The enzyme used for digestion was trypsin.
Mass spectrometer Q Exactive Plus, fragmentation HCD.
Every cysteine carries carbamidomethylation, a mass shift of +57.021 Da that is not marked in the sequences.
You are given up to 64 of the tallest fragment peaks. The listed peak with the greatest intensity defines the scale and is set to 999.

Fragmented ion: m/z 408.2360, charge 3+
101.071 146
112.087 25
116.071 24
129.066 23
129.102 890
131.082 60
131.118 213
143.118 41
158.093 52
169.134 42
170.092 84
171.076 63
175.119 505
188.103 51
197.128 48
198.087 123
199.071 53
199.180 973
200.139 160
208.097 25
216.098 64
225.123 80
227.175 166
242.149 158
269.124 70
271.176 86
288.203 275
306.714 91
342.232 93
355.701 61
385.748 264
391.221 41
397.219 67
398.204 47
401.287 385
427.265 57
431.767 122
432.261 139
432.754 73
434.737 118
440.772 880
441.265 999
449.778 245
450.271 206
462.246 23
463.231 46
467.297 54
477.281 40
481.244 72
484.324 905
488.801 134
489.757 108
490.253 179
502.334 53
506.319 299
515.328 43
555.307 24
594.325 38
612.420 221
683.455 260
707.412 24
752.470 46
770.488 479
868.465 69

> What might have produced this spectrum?
LLQSAKT(+79.97)ILR
Certainty: 99%
Other contenders: n/a

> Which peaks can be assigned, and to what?
101.071 = Q immonium; 112.087 = R-NH3 immonium; 158.093 = y1-NH3; 175.119 = y1; 188.103 = int(QS-CO); 198.087 = int(QS-H2O); 199.180 = a2; 200.139 = int(AK); 216.098 = int(QS); 227.175 = b2; 242.149 = int(LQ); 271.176 = y2-NH3; 288.203 = y2; 306.714 = y5-H3PO4++; 342.232 = y6-H3PO4++; 355.701 = y5++; 385.748 = y7-H3PO4++; 391.221 = y6++; 401.287 = y3; 434.737 = y7++; 449.778 = y8-H3PO4++; 484.324 = y4-H3PO4; 489.757 = y8-H2O++; 490.253 = y8-NH3++; 506.319 = y9-H3PO4++; 555.307 = y9++; 612.420 = y5-H3PO4; 683.455 = y6-H3PO4; 770.488 = y7-H3PO4; 868.465 = y7

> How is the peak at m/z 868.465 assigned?
What appears at m/z 868.465 is y7, namely the last 7 residues (SAKTILR), charge 1+.

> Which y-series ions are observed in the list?
y1, y2, y3, y5, y6, y7 and y9.